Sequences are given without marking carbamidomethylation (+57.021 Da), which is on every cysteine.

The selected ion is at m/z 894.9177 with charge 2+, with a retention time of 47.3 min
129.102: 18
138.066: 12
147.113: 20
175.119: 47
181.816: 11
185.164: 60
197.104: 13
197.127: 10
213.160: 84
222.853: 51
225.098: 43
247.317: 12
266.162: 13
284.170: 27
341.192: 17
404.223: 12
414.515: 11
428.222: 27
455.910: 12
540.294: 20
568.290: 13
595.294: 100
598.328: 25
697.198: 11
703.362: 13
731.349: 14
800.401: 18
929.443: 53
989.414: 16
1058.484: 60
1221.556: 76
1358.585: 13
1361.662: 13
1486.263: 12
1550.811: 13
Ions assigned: {"y1": 147.113, "y2": 284.170, "y3": 341.192, "y4": 428.222, "y6": 598.328, "y8": 800.401, "y9": 929.443, "y10": 1058.484, "y11": 1221.556, "y12": 1358.585, "b2": 213.160, "b5": 568.290, "b6": 731.349, "y1-H2O": 129.102, "y2-H2O": 266.162, "a2": 185.164, "a5": 540.294, "internal-SH-CO": 197.104, "internal-SH": 225.098}
Matches:
1) VLMSHYEEAMGLSGHK - 0.99
Mods: none | Chemical formula: C77H121N21O24S2 | Theoretical neutral mass: 1787.8335 Da | Precursor mass error: -7.1 ppm | Explained intensity: 63% | Cleavages seen: 11 of 15 | Protein: NFATC2-interacting protein (Nfatc2ip, O09130) | Position in protein: 366-381 | Taxon: Mus musculus | Neutral mass: 1787.821 Da | Order not fixed by the main ion series: V1-L2, M3-S4, A9-M10, G11-L12

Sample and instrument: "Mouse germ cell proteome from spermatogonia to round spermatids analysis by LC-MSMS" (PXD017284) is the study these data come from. The specimen is from Mus musculus. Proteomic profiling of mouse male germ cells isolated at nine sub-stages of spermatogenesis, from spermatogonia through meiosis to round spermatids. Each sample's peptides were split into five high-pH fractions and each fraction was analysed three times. The sample: material: male germ cells; fraction: fraction 3. Protease for the digest: trypsin. Data were collected with HCD fragmentation on Q Exactive HF.